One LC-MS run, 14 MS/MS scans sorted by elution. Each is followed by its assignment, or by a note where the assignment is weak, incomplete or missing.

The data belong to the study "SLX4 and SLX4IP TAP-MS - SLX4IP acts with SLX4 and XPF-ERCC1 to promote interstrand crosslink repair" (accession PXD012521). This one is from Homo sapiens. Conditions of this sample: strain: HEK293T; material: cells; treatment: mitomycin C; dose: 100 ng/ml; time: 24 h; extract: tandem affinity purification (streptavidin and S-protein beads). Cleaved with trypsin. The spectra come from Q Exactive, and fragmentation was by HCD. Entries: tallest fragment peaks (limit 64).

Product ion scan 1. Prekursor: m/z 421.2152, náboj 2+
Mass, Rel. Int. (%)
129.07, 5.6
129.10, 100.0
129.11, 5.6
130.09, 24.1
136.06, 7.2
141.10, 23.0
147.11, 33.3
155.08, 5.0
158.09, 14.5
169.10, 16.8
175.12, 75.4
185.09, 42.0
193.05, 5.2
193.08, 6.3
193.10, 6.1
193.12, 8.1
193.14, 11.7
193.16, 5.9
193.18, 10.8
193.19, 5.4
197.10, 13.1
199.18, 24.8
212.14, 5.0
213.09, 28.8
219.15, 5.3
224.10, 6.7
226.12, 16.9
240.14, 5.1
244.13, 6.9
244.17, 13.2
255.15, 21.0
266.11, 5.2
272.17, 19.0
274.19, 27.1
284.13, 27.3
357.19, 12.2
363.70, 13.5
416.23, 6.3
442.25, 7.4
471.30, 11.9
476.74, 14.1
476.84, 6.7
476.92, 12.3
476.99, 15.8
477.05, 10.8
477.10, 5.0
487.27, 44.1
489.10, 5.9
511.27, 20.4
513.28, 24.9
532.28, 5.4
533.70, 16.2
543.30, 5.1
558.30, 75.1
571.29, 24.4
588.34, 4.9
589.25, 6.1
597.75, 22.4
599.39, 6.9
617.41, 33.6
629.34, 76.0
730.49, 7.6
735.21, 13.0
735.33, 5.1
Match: DPAASQPR
Posterior probability: 99%
Fragment ions: 129.11 imm. R; 158.09 y1-NH3+; 175.12 y1+; 185.09 a2+; 213.09 b2+; 240.14 internal PAA; 255.15 y2-NH3+; 266.11 b3-H2O+; 272.17 y2+; 284.13 b3+; 363.70 y7++; 487.27 y4+; 558.30 y5+; 629.34 y6+

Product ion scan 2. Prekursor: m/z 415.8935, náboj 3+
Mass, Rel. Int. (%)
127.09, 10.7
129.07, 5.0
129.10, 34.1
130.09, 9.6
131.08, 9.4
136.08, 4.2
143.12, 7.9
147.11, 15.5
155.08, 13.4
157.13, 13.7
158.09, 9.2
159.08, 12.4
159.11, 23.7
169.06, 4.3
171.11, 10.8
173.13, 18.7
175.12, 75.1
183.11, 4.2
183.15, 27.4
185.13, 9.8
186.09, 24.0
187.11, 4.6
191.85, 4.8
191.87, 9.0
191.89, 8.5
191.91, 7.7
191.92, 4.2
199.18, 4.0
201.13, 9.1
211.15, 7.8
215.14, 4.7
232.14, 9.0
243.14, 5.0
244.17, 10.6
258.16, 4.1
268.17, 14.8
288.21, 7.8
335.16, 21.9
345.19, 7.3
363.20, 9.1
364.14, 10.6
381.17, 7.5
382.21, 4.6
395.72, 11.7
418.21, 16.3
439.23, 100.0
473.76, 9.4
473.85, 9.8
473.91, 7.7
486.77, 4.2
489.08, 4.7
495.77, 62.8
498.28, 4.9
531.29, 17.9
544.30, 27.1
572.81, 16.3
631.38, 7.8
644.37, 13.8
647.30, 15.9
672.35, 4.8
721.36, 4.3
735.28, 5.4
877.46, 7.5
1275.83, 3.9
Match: TGPLSTSSPSRR
Posterior probability: 99%
Fragment ions: 127.09 internal GP-CO; 131.08 a2+; 155.08 internal GP; 158.09 y1-NH3+; 159.08 b2+; 173.13 internal LS-CO; 175.12 y1+; 183.11 internal LS-H2O; 183.15 internal PL-CO; 201.13 internal LS; 211.15 internal PL; 258.16 y4++; 268.17 internal GPL; 345.19 y6++; 363.20 y10+++; 382.21 y11+++; 395.72 y7++; 439.23 y8++; 486.77 y9-H2O++; 495.77 y9++; 498.28 y4-NH3+; 544.30 y10++; 572.81 y11++; 672.35 y6-NH3+; 877.46 y8+

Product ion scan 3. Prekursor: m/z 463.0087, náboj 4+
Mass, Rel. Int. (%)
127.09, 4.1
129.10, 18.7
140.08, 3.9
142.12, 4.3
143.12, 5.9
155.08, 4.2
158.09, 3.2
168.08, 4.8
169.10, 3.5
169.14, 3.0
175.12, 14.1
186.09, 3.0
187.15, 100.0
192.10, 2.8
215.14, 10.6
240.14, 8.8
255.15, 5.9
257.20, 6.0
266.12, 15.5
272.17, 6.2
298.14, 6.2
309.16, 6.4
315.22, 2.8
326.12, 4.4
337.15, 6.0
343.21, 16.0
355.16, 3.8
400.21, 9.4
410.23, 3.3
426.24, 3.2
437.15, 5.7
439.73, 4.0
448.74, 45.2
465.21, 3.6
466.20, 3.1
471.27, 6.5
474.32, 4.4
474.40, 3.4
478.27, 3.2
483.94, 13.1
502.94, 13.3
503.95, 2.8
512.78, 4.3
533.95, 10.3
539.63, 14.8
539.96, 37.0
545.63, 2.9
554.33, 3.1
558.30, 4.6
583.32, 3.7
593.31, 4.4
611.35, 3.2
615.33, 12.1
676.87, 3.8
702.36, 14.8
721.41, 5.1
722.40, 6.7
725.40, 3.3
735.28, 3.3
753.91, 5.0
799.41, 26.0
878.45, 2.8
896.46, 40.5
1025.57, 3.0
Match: TLQGPAEKKPPSGSQAPR
Posterior probability: 99%
Fragment ions: 127.09 internal GP-CO; 155.08 internal GP; 158.09 y1-NH3+; 169.10 internal PA; 175.12 y1+; 186.09 internal QG; 187.15 a2+; 215.14 b2+; 255.15 y2-NH3+; 257.20 internal KK; 272.17 y2+; 298.14 internal PAE; 343.21 y3+; 355.16 internal GPAE; 400.21 y8++; 426.24 internal PAEK; 439.73 y9-H2O++; 448.74 y9++; 471.27 y4+; 483.94 y14+++; 502.94 b15+++; 512.78 y10++; 545.63 y16+++; 554.33 internal PAEKK; 558.30 y5+; 615.33 y6+; 676.87 y13++; 702.36 y7+; 725.40 y14++; 799.41 y8+; 878.45 y9-H2O+; 896.46 y9+

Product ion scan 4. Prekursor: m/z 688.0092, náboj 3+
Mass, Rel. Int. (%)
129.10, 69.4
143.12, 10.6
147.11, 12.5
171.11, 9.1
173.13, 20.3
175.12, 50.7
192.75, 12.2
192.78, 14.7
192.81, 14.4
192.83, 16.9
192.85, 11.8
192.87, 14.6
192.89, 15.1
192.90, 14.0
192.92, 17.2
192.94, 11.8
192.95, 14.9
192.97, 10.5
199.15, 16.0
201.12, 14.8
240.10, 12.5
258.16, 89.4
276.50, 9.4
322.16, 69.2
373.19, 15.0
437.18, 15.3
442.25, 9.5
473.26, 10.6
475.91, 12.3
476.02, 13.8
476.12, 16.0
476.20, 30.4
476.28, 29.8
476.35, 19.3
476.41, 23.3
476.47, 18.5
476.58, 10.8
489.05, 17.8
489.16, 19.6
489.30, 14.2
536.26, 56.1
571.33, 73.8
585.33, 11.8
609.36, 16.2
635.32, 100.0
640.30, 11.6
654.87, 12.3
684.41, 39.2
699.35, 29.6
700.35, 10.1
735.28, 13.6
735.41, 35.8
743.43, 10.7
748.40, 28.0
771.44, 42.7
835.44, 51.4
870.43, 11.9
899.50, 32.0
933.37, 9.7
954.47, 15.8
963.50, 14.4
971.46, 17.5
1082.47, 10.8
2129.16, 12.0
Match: KAGGQEQNGTQQSIVVDM[Oxidation]R
Posterior probability: 99%
Fragment ions: 175.12 y1+; 258.16 y2-CH4SO+; 322.16 y2+; 373.19 y3-CH4SO+; 437.18 y3+; 442.25 b5+; 473.26 y8-H2O++; 536.26 y4+; 571.33 y5-CH4SO+; 635.32 y5+; 684.41 y6-CH4SO+; 699.35 b7+; 748.40 y6+; 771.44 y7-CH4SO+; 835.44 y7+; 963.50 y8+; 971.46 b10+

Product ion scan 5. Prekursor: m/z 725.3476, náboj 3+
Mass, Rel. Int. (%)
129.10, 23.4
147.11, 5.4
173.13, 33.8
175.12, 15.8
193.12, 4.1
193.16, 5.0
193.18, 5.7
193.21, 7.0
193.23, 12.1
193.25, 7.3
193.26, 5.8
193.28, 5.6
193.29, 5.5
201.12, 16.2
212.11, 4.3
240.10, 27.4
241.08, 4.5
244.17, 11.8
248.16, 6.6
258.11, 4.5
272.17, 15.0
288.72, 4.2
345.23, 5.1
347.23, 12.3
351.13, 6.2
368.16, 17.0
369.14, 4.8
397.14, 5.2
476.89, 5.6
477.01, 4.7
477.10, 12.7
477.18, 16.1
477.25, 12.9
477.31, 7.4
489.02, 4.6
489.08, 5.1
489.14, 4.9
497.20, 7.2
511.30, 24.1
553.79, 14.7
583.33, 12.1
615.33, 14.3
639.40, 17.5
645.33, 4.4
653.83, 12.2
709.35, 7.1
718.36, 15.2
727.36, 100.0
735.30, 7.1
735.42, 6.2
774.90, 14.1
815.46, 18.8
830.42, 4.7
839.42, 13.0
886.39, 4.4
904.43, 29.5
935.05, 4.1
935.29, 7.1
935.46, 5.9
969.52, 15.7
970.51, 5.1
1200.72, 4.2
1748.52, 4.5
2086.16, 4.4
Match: [Gln->pyro-Glu]-QQQEELEAEHGTGDKPAAPR
Posterior probability: 99%
Fragment ions: 175.12 y1+; 212.11 a2+; 240.10 b2+; 272.17 y2+; 351.13 b3-NH3+; 368.16 b3+; 497.20 b4+; 511.30 y5+; 553.79 y11++; 639.40 y6+; 645.33 y13-NH3++; 653.83 y13++; 709.35 y14-H2O++; 718.36 y14++; 774.90 y15++; 830.42 y16-H2O++; 839.42 y16++; 969.52 y10+

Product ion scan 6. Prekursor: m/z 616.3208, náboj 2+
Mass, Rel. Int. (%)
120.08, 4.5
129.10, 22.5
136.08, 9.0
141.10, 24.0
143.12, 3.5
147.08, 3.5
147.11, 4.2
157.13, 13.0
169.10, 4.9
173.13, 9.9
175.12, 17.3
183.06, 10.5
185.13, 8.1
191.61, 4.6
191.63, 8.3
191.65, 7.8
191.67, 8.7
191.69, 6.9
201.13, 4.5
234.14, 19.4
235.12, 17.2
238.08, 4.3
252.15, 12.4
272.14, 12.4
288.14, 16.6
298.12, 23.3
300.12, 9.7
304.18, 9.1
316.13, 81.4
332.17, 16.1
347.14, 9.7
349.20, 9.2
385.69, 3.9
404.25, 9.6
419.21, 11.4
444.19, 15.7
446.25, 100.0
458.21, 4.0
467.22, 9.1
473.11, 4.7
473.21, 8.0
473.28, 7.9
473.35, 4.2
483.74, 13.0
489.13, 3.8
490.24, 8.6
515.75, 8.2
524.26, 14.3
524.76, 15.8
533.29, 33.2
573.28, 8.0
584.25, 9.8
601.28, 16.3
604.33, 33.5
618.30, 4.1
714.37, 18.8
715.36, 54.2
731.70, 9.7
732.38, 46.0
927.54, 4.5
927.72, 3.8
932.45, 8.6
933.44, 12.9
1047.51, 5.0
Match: EWLEIDLGEK
Posterior probability: 40%
Fragment ions: 129.10 y1-H2O+; 147.11 y1+; 272.14 y5-H2O++; 288.14 a2+; 298.12 b2-H2O+; 316.13 b2+; 446.25 y4+

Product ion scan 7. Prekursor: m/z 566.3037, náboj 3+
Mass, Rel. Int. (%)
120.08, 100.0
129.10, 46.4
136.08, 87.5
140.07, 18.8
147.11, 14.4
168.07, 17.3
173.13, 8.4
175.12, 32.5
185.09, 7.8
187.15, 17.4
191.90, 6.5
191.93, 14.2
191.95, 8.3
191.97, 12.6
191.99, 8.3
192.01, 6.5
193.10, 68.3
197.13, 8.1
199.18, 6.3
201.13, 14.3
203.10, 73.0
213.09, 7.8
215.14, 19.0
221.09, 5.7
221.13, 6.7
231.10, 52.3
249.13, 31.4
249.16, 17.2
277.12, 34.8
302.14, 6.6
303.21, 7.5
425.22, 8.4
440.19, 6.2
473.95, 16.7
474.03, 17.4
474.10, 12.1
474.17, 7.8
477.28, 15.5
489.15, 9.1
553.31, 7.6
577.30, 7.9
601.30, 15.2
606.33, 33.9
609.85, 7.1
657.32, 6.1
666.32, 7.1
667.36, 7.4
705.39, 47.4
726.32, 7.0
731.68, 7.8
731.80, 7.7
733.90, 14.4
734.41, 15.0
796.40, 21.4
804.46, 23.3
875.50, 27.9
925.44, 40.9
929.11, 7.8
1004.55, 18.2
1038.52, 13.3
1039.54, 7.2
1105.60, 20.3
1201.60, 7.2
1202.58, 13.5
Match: TEFTLTEAVVESSRK
Posterior probability: 99%
Fragment ions: 120.08 imm. F; 129.10 y1-H2O+; 147.11 y1+; 203.10 a2+; 213.09 b2-H2O+; 231.10 b2+; 302.14 internal TEA; 303.21 y2+; 477.28 y4+; 553.31 y10++; 606.33 y5+; 609.85 y11++; 705.39 y6+; 733.90 y13++; 804.46 y7+; 875.50 y8+; 1004.55 y9+; 1105.60 y10+
Apparently also in the isolation window: GYFEYIEENKYSR, 3+, precursor 566.60. Ions: 175.12 y1+; 221.09 b2+; 425.22 y3+; 667.36 y5+; 796.40 y6+; 925.44 y7+; 1201.60 y9+

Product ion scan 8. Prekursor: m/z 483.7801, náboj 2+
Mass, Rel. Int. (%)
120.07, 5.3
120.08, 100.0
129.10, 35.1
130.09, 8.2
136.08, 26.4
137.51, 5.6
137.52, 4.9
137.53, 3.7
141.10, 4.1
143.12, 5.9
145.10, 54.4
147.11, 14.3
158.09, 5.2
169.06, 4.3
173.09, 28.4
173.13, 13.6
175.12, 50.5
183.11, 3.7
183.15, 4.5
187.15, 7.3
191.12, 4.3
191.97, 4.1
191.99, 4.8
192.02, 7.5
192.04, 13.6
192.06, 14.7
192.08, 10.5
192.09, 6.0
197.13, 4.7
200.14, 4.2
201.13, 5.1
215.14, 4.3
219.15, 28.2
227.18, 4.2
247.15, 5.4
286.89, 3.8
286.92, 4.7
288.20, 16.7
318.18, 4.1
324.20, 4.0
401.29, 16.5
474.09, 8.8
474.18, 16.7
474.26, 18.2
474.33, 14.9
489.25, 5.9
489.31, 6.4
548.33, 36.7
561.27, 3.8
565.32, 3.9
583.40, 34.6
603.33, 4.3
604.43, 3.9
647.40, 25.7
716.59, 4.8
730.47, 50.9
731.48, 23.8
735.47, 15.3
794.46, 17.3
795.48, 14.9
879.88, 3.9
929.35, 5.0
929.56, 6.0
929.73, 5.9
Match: TAFVM[Oxidation]LLR
Posterior probability: 99%
Fragment ions: 120.08 imm. F; 145.10 a2+; 158.09 y1-NH3+; 173.09 b2+; 175.12 y1+; 219.15 internal FV-CO; 227.18 internal LL; 247.15 internal FV; 288.20 y2+; 318.18 internal AFV; 324.20 y5++; 401.29 y3+; 548.33 y4+; 583.40 y5-CH4SO+; 647.40 y5+; 730.47 y6-CH4SO+; 794.46 y6+

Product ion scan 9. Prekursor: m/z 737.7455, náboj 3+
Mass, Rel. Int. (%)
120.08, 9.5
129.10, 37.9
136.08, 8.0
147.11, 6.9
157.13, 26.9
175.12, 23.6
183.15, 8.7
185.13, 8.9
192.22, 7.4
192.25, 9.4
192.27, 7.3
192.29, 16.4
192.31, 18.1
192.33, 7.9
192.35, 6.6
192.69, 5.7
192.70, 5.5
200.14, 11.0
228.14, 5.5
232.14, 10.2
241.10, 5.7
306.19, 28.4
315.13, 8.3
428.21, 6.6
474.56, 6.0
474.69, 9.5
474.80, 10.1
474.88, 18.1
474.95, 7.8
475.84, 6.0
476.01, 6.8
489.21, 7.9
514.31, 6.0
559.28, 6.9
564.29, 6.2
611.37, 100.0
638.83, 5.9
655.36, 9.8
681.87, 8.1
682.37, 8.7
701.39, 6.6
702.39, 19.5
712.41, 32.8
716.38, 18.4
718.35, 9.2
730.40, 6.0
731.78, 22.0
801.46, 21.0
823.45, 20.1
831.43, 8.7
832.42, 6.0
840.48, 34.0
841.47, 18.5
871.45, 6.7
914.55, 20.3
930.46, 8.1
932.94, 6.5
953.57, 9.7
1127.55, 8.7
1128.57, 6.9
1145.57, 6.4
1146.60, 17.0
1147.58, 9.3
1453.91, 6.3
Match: ALETSKADLESLLQTPGGKPR
Posterior probability: 90%
Fragment ions: 157.13 a2+; 175.12 y1+; 185.13 b2+; 306.19 y6++; 514.31 y5+; 564.29 b11-H2O++; 611.37 y6+; 701.39 b7+; 712.41 y7+; 823.45 y8-NH3+; 840.48 y8+; 953.57 y9+; 1127.55 b11-H2O+; 1145.57 b11+

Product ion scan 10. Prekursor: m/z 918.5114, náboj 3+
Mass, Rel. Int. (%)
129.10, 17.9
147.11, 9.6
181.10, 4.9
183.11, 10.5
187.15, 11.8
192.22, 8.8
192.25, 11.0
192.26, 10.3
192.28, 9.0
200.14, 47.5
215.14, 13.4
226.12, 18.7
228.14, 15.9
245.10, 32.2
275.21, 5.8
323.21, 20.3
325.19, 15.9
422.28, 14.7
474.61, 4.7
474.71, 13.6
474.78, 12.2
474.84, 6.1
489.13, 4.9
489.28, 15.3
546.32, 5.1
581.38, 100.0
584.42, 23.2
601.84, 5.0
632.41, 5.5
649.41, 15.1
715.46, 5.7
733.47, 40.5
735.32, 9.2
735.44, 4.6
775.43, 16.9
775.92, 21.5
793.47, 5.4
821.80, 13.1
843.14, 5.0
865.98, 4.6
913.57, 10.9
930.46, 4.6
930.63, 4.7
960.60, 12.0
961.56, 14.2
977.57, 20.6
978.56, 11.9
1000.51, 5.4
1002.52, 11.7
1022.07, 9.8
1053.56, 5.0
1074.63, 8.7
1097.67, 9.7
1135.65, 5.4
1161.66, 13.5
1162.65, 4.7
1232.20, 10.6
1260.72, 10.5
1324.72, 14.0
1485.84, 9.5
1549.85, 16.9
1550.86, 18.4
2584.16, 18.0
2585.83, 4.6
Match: NLPPKVPITPM[Oxidation]PQYSIM[Oxidation]ETPVLKK
Posterior probability: 90%
Fragment ions: 129.10 y1-H2O+; 147.11 y1+; 200.14 a2+; 228.14 b2+; 275.21 y2+; 323.21 internal PPK; 325.19 b3+; 422.28 internal PPKV; 584.42 y5+; 632.41 internal PPKVPI; 649.41 b6+; 775.43 y13++; 775.92 y13++ isotope; 960.60 b9+; 961.56 y8+; 1074.63 y9+; 1097.67 y10-CH4SO+; 1161.66 y10+; 1260.72 y11-CH4SO+; 1324.72 y11+; 1485.84 y13-CH4SO+; 1549.85 y13+; 1550.86 y13+ isotope

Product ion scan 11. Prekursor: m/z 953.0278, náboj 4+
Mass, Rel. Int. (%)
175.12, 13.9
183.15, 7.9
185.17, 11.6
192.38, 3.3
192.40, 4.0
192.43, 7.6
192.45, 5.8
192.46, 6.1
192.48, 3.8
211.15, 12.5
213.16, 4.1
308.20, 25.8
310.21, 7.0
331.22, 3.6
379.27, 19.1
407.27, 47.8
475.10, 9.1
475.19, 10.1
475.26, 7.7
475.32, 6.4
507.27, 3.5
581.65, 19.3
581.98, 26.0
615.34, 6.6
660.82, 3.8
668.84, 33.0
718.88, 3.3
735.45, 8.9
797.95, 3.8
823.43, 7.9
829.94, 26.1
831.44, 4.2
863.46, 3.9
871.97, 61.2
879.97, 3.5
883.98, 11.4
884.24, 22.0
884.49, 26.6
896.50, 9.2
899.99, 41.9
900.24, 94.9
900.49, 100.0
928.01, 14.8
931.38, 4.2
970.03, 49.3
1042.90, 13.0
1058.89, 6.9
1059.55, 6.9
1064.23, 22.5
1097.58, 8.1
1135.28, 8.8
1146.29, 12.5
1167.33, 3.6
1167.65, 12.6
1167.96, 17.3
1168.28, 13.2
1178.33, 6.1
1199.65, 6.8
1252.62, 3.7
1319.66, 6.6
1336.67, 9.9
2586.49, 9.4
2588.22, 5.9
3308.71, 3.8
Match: LVPPLVPQRPAQGLM[Oxidation]QEPVPPLVPPEHSELSERR
Posterior probability: 90%
Fragment ions: 175.12 y1+; 185.17 a2+; 213.16 b2+; 308.20 internal PPL; 310.21 b3+; 331.22 y2+; 379.27 a4+; 407.27 b4+; 507.27 y8++; 581.65 y15+++; 581.98 y15+++ isotope; 668.84 y11++; 863.46 y15-NH3++; 871.97 y15++; 899.99 y32++++; 900.24 y32++++ isotope; 900.49 y32++++ 2nd isotope; 970.03 y17++; 1064.23 y28+++; 1199.65 y32+++; 1336.67 y11+

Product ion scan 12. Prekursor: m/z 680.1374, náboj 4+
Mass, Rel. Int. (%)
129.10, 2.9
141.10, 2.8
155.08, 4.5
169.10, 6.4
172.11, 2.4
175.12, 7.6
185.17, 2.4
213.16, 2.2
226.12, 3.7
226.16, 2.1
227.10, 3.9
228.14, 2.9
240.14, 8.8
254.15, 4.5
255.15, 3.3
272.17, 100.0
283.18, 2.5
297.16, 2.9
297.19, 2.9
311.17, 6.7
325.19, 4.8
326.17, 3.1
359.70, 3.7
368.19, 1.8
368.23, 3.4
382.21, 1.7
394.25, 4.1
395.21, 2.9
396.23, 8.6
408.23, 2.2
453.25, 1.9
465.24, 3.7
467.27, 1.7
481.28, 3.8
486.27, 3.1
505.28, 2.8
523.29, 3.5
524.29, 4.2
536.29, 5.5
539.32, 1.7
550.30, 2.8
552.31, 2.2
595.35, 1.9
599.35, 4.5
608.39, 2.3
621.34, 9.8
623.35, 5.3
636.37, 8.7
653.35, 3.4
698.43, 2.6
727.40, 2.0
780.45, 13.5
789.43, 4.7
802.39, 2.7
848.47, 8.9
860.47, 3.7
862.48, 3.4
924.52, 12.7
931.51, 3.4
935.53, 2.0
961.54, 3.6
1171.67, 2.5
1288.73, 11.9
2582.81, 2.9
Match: AGVPGVAAPGAPAAAPPAKEIPEVLVDPR
Posterior probability: 99%
Fragment ions: 141.10 internal AP-CO; 155.08 internal PG; 169.10 internal AP; 175.12 y1+; 185.17 internal VL-CO; 213.16 internal VL; 226.12 internal APG; 227.10 internal PE; 228.14 b3+; 240.14 internal AAP; 254.15 internal GVP; 255.15 y2-NH3+; 272.17 y2+; 297.16 internal AAPG; 297.19 a4+; 311.17 internal GVPG; 325.19 b4+; 382.21 b5+; 396.23 internal PGVAA; 408.23 internal PAAAP; 481.28 b6+; 486.27 y4+; 523.29 internal PPAKE; 539.32 internal PAKEI; 552.31 b7+; 599.35 y5+; 623.35 b8+; 636.37 internal PPAKEI; 653.35 internal PEVLVD; 698.43 y6+; 780.45 y14++; 848.47 b11+; 924.52 y8+; 935.53 y18++

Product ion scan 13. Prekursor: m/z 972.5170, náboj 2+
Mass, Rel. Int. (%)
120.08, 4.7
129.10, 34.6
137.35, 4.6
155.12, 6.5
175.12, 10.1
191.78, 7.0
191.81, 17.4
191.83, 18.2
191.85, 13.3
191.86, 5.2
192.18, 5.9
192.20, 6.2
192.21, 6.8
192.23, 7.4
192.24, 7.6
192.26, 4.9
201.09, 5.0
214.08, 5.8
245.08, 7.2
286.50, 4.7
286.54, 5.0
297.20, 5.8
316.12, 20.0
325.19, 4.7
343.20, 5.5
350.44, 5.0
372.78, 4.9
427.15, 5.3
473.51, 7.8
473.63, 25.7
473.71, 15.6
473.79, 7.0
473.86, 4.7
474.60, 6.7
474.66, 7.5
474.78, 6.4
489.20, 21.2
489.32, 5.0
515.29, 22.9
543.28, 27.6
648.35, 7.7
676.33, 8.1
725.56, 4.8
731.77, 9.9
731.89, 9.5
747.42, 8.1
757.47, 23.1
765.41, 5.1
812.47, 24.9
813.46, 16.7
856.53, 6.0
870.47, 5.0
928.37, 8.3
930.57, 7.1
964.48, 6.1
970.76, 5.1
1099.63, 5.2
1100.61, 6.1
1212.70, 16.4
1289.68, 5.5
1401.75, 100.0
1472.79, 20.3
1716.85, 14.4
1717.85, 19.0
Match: KVDEAPSEDLLVAMALSR
Posterior probability: 90%
Fragment ions: 175.12 y1+; 316.12 internal DEA; 325.19 b3-H2O+; 343.20 b3+; 515.29 a5+; 543.28 b5+; 648.35 y6+; 747.42 y7+; 1401.75 y13+; 1472.79 y14+; 1716.85 y16+; 1717.85 y16+ isotope

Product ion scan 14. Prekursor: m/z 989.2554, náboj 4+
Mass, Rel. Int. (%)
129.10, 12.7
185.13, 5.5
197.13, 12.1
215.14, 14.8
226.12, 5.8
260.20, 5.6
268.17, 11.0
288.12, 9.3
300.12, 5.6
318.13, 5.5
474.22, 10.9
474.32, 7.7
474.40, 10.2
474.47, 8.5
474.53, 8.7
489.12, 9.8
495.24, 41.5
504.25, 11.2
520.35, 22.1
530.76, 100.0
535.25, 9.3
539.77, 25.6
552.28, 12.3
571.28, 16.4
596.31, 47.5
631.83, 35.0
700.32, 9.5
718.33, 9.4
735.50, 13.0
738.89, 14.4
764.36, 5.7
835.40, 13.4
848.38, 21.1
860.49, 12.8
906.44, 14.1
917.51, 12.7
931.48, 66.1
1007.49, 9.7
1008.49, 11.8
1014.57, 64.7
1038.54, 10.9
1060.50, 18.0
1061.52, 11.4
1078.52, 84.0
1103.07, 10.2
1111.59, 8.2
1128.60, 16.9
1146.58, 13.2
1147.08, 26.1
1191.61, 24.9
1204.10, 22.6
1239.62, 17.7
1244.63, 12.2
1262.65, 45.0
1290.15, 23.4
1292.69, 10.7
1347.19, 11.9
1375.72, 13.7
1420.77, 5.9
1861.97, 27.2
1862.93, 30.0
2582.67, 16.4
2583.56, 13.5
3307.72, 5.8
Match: [Gln->pyro-Glu]-QSKPQPDAATALAITADSETLPESEKYNPGPQDFLLK
Posterior probability: 99%
Fragment ions: 129.10 y1-H2O+; 185.13 internal AL; 197.13 internal IT-H2O; 215.14 internal IT; 226.12 internal PQ; 260.20 y2+; 288.12 internal TAD; 300.12 internal SET-H2O; 318.13 internal SET; 474.22 internal ESEK; 495.24 b10-H2O++; 504.25 b10++; 520.35 y4+; 530.76 b11-H2O++; 535.25 b5-NH3+; 539.77 b11++; 552.28 b5+; 571.28 internal PESEK; 596.31 b12++; 631.83 b13++; 738.89 b15++; 764.36 b7+; 835.40 b8+; 860.49 y7+; 906.44 b9+; 917.51 y8+; 931.48 y16++; 1007.49 b10+; 1008.49 b10+ isotope; 1014.57 y9+; 1038.54 y18++; 1060.50 b11-H2O+; 1078.52 b11+; 1103.07 y19++; 1111.59 y10-NH3+; 1128.60 y10+; 1146.58 y20++; 1147.08 y20++ isotope; 1191.61 b12+; 1204.10 y21++; 1239.62 y22++; 1244.63 b13-H2O+; 1262.65 b13+; 1290.15 y23++; 1375.72 b14+